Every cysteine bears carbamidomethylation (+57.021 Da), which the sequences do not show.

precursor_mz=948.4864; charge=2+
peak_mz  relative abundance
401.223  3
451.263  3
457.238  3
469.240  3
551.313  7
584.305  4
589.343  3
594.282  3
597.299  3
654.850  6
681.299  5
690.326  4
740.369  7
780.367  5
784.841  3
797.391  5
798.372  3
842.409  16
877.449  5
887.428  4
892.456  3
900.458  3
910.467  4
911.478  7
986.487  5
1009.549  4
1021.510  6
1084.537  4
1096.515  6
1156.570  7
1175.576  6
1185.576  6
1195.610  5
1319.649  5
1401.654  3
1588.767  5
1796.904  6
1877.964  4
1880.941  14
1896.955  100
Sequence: VIHENFGIVEGLMTTVH, near certain
PTMs: none | Molecular formula: C85H134N22O25S | Theoretical neutral mass: 1894.9611 Da | Intensity explained: 25% | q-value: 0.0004 | Source protein: Glyceraldehyde-3-phosphate dehydrogenase, testis-specific (Gapdhs, Q64467) | Residues: 267-283 | Protein's organism: Mus musculus | Cleavage: one end was not made by the enzyme
Assigned peaks:
y4 457.24
y8 887.43
y9 986.49
y15(2+) 842.41
y16 1796.90
b6 740.37
b7 797.39
b8 910.47
b9 1009.55
b11 1195.61
b12(2+) 654.85
b7-NH3 780.37
b8-H2O 892.46

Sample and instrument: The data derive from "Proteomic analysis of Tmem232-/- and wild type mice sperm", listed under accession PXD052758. The analysed material came from Mus musculus. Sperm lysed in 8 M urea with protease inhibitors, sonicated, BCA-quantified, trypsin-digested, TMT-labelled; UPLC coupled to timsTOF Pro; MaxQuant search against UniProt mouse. Experimental condition: material: sperm from caudal epididymis; time: 8 weeks old; multiplexed genotypes: Tmem232 knockout and wild type. Proteins were cut into peptides with trypsin. Note that the instrument was timsTOF Pro. Processing: isotope clusters collapsed and converted to charge 1; other peaks left as measured.